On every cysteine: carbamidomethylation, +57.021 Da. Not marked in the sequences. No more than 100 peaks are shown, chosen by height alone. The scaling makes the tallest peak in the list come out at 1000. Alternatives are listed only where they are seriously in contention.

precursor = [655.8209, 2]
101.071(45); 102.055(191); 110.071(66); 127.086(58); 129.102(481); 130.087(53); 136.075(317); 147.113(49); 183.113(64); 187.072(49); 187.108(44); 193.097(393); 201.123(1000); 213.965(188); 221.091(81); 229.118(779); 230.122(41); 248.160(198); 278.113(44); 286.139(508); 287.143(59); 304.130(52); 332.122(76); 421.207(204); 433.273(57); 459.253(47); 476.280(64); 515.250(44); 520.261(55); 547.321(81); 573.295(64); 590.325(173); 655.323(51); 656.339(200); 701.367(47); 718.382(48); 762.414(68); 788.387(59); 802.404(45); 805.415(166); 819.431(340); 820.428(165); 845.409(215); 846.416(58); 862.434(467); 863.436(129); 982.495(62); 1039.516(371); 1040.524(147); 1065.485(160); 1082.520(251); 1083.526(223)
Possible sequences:
  VEGYGSQNGK(carb)TK - 0.85
Modified residues: carbamylation on K10
Elemental formula: C54H87N17O21
Calculated mass: 1309.6262 Da
Precursor error: +0.8 ppm
Explained intensity: 72%
Bonds covered: 9 of 11
Precursor neutral mass: 1309.627 Da
Stretches of unproven order: V1-E2, G9-K10
Fragment assignments: 201.123 a2; 229.118 b2; 286.139 b3; 129.102 y1-18; 862.434 y8; 193.097 internal-GY-28; 136.075 imm(Y); 1082.520 y10; 1083.526 y10 M+1; 845.409 y8-17; 248.160 y2; 102.055 imm(E); 590.325 y5; 805.415 y7; 1065.485 y10-17; 863.436 y8 M+1; 221.091 internal-GY; 476.280 y4; 573.295 y5-17; 287.143 b3 M+1; 788.387 y7-17; 846.416 y8-17 M+1; 130.087 y1-17; 147.113 y1; 187.072 internal-EG; 718.382 y6; 459.253 y4-17; 101.071 imm(Q); 278.113 internal-GYG; 230.122 b2 M+1

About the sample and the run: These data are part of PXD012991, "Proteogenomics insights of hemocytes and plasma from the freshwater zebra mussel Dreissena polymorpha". Organism of origin: Dreissena polymorpha. Digestion enzyme: trypsin. Instrument for these spectra: Q Exactive.